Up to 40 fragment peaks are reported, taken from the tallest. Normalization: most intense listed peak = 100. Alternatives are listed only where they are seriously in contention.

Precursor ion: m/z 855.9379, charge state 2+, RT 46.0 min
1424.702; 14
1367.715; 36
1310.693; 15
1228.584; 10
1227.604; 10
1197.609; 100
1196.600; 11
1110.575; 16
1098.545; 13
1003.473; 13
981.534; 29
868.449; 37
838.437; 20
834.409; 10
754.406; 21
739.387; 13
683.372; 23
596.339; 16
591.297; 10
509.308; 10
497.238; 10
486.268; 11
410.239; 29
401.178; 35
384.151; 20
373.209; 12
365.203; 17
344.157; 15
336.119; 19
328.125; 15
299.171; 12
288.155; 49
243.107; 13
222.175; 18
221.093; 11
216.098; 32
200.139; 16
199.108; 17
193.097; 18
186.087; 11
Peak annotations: y2+ +AK[Label:2H(4)] = 222.175 | y4+ +GM = 410.239 | y5+ +V = 509.308 | y6+ +S = 596.339 | y7+ +S = 683.372 | y8+ +A = 754.406 | y9+ +N = 868.449 | y10+ +L = 981.534 | y11+ +E = 1110.575 | y12+ +S = 1197.609 | y13+ +I = 1310.693 | y14+ +G = 1367.715 | b2+ +TN = 216.098 | b3+ +Q = 344.157 | b4+ +G = 401.178 | y15-H2O++ = 739.387 | b4-NH3+ = 384.151 | b5-NH3+ = 497.238 | internal-QG = 186.087 | internal-NQ = 243.107 | internal-QGI = 299.171
First choice: TNQGISELNASSVGMAK[Label:2H(4)]
Certainty: very strong, 99%
Runners-up: nothing close
Molecular formula: C69H115[2H]4N21O27S
Monoisotopic mass: 1709.8556 Da
Explained intensity: 63%
Backbone bonds with an ion: 13 of 16

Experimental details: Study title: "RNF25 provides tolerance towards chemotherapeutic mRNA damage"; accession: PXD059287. Sample from Homo sapiens. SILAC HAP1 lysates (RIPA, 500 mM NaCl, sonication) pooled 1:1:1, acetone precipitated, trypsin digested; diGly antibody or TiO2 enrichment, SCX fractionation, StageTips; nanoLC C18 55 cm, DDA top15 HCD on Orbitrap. Experimental condition: strain: HAP1; material: cells; dose: 5 µM; time: 4 hours; extract: diGly (ubiquitin remnant) peptide enrichment. Proteins were proteolysed with trypsin. The peptide ions were fragmented by HCD; the mass spectrometer was Q Exactive Plus.